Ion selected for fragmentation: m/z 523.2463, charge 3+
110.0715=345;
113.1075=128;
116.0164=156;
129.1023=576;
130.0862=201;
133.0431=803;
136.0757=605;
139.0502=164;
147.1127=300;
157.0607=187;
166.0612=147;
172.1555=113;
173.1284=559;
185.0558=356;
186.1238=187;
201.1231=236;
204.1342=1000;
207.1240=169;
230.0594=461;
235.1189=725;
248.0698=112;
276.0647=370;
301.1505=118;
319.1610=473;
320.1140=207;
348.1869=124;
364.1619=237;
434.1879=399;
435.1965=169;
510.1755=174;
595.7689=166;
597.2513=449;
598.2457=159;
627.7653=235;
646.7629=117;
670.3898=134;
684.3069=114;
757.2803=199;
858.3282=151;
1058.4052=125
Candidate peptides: {"LSIGDGQQHHM[Oxidation]GGSK": "70%", "anything else": "30%"}
Measured neutral mass: 1566.717 Da
Identified fragments:
110.0715,immonium H
129.1023,y1-18
130.0862,y1-17
147.1127,y1
173.1284,a2
201.1231,b2
348.1869,y4
595.7689,y12-64^2+
627.7653,y12^2+
684.3069,y13^2+

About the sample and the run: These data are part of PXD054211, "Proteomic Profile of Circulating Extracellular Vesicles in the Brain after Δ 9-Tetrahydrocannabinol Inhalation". Sample from Rattus norvegicus. Sample conditions: strain: Wistar; material: cerebrospinal fluid extracellular vesicles; extract: size-exclusion EV isolation, RIPA lysis, tryptic digest. The sample was digested using trypsin. Which instrument? Q Exactive HF-X.